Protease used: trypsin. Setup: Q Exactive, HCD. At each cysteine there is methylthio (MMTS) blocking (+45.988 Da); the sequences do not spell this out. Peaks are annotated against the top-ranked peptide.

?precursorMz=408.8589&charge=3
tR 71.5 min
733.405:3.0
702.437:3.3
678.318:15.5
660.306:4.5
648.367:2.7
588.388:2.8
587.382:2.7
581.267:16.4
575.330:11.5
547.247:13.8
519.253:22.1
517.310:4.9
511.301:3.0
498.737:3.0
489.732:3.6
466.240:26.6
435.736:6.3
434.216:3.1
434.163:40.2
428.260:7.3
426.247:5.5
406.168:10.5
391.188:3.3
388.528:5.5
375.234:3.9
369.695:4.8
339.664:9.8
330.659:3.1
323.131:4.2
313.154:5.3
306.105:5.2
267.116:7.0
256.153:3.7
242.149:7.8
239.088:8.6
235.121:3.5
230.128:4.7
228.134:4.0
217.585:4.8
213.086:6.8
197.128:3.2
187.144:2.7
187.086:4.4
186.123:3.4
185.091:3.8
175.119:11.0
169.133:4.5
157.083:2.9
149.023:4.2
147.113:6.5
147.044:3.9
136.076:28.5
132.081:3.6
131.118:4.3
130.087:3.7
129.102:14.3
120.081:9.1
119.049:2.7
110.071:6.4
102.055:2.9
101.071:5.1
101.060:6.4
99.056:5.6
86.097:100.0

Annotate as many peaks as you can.
175.119,y1
466.240,y4
581.267,y5
678.318,y6
339.664,y6 2+
306.105,b2
434.163,b3
217.585,b3 2+
547.247,b4
660.306,y6-H2O
330.659,y6-H2O 2+
406.168,a3
519.253,a4
185.091,int. PD-CO
213.086,int. PD
242.149,int. QL
86.097,L/I immonium
101.071,Q immonium
120.081,F immonium

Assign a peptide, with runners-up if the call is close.
RCQLPDGSFR
Match confidence: confident

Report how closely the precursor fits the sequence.
m/z calculated: 408.8586. Resulting error: +0.8 ppm.

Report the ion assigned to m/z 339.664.
The identity of the m/z 339.664 peak is y6 2+: the last 6 residues (PDGSFR), charge 2+.